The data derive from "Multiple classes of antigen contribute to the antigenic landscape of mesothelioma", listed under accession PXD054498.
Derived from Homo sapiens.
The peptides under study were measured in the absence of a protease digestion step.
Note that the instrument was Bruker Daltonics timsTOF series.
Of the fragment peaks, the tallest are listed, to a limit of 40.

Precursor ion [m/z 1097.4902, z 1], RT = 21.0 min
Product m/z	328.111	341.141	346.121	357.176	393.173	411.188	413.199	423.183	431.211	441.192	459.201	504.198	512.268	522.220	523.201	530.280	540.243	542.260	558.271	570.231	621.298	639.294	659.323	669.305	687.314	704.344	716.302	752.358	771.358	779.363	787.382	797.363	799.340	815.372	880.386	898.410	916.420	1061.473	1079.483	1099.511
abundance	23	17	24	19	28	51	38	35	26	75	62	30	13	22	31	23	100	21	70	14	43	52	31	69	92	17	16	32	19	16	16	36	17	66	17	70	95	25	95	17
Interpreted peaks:
m/z 411.19: y3 +QTY
m/z 639.29: y5 +VE
m/z 346.12: b3 +EES
m/z 459.20: b4 +I
m/z 558.27: b5 +V
m/z 687.31: b6 +E
m/z 815.37: b7 +Q
m/z 916.42: b8 +T
m/z 393.17: y3-H2O
m/z 522.22: y4-H2O
m/z 523.20: y4-NH3
m/z 441.19: b4-H2O
m/z 669.31: b6-H2O
m/z 797.36: b7-H2O
m/z 898.41: b8-H2O
m/z 431.21: a4
m/z 530.28: a5
m/z 659.32: a6
m/z 787.38: a7
m/z 1079.48: prec-H2O
m/z 357.18: internal-VEQ
Candidates, best first:
1. EESIVEQTY - 99%
Modified residues: none | Chemical formula: C47H72N10O20 | Calculated mass: 1096.4924 Da | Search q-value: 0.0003 | Observed mass: 1096.483 Da | Order taken from the database: E1-S3